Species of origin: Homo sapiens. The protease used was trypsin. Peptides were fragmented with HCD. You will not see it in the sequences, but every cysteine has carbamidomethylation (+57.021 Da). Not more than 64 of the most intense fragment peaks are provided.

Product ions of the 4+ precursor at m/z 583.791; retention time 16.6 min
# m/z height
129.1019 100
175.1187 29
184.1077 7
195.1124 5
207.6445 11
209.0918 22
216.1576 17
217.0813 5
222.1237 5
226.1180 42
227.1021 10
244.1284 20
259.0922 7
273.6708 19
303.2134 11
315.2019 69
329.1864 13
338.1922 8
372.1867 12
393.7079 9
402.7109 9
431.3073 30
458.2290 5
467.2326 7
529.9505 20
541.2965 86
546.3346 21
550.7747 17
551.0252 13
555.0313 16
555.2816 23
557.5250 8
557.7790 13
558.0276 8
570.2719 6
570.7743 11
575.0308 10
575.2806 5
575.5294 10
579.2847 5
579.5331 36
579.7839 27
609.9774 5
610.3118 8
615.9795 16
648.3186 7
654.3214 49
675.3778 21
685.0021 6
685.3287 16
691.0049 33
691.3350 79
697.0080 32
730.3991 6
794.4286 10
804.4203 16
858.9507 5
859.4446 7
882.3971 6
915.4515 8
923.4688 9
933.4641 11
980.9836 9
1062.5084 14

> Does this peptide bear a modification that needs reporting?
No, there is none to report.

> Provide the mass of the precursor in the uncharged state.
The expression (m/z − 1.00728) × 4 evaluates to 2331.135 Da.

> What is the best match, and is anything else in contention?
DKQDEEQRLKEEEEDKKR (prob. 98%)

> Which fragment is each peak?
175.1187	y1
207.6445	y3-NH3(2+)
216.1576	y3(2+)
226.1180	b2-H2O
227.1021	b2-NH3
244.1284	b2
259.0922	EE internal
273.6708	y4(2+)
303.2134	y2
329.1864	y5-H2O(2+)
338.1922	y5(2+)
372.1867	b3
393.7079	y6-H2O(2+)
402.7109	y6(2+)
431.3073	y3
458.2290	y7-H2O(2+)
467.2326	y7(2+)
529.9505	y12(3+)
546.3346	y4
555.0313	y17(4+)
555.2816	y17(4+) 13C
579.2847	precursor-H2O(4+)
579.5331	precursor-NH3(4+)
579.7839	precursor-NH3(4+) 13C
615.9795	y14(3+)
654.3214	y15(3+)
675.3778	y5
691.3350	b11-H2O(2+)
697.0080	y16(3+)
730.3991	y11(2+)
794.4286	y12(2+)
804.4203	y6
858.9507	y13(2+)
859.4446	y13(2+) 13C
915.4515	y7-H2O
923.4688	y14(2+)
933.4641	y7
980.9836	y15(2+)
1062.5084	y8